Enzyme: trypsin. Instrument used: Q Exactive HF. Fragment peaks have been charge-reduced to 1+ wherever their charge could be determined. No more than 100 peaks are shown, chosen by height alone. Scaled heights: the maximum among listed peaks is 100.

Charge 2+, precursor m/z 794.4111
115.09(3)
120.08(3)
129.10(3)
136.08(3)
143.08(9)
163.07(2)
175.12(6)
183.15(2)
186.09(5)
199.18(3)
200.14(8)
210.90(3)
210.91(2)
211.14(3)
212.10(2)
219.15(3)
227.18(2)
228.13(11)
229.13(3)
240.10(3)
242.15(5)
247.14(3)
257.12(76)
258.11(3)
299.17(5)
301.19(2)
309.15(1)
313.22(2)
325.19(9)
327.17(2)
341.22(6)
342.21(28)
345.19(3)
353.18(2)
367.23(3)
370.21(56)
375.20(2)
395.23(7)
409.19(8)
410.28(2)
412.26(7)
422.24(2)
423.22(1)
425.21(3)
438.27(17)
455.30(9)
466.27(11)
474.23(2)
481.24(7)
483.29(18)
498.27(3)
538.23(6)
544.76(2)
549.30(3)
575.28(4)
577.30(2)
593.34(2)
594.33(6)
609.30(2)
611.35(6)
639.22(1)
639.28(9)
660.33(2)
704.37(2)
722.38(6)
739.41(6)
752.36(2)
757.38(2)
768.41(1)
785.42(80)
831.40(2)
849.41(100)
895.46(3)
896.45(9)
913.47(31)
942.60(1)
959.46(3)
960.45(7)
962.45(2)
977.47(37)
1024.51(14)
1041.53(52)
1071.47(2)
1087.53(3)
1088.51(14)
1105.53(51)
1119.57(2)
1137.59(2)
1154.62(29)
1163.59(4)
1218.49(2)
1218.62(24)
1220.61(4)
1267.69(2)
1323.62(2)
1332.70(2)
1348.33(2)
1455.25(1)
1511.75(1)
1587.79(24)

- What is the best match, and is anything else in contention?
  AANLLQQPLTESM[+15.9949]R
Certainty: firm

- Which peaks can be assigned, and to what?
  175.12 = y1 +R, 409.19 = y3 +SM[+15.9949], 538.23 = y4 +E, 639.28 = y5 +T, 752.36 = y6 +L, 849.41 = y7 +P, 425.21 = y7^2, 977.47 = y8 +Q, 1105.53 = y9 +Q, 1218.62 = y10 +L, 143.08 = b2 +AA, 257.12 = b3 +N, 370.21 = b4 +L, 483.29 = b5 +L, 611.35 = b6 +Q, 739.41 = b7 +Q, 345.19 = y3-CH4SO, 474.23 = y4-CH4SO, 575.28 = y5-CH4SO, 785.42 = y7-CH4SO, 831.40 = y7-H2O, 913.47 = y8-CH4SO, 959.46 = y8-H2O, 960.45 = y8-NH3, 1041.53 = y9-CH4SO, 1087.53 = y9-H2O, 1088.51 = y9-NH3, 544.76 = y9-NH3^2, 1154.62 = y10-CH4SO, 240.10 = b3-NH3, 353.18 = b4-NH3, 466.27 = b5-NH3, 593.34 = b6-H2O, 594.33 = b6-NH3, 722.38 = b7-NH3, 115.09 = a2, 229.13 = a3, 342.21 = a4, 455.30 = a5, 183.15 = internal-PL-CO, 186.09 = internal-AN, 199.18 = internal-LL-CO, 200.14 = internal-NL-CO, 211.14 = internal-PL, 227.18 = internal-LL, 228.13 = internal-NL, 242.15 = internal-LQ, 299.17 = internal-ANL, 341.22 = internal-NLL, 412.26 = internal-ANLL

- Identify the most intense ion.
  The identity of the m/z 849.41 peak is y7: the last 7 residues (PLTESMR), charge 1+.

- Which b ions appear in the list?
  b2, b3, b4, b5, b6 and b7.

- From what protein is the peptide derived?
  Uncharacterized protein (NVIE_029910, A0A060HP49), residues 300 to 313.